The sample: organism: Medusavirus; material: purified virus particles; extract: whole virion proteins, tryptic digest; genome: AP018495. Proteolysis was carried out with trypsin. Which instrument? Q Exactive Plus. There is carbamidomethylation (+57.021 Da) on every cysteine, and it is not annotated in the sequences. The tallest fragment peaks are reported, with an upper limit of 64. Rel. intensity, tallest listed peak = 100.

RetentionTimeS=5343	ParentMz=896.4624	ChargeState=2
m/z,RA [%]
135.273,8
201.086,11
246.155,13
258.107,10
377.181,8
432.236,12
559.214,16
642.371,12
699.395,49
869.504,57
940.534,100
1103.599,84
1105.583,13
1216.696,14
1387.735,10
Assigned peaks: 201.086 b2, 246.155 y2, 258.107 b3, 432.236 y3, 559.214 b6-NH3, 642.371 y5, 699.395 y6, 869.504 y8, 940.534 y9, 1103.599 y10, 1216.696 y11, 1387.735 y13
Best candidate: AEGFGNLYAGLGPLWAR
ID confidence: very strong
Molecular formula: C84H122N22O22 | Precursor mass error: -0.1 ppm | Share of listed intensity explained: 93% | Cleavages seen: 11 of 16 | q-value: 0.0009 | Residues the ladder does not order: A1-E2, G5-N6, G10-L11, P13-L14, A16-R17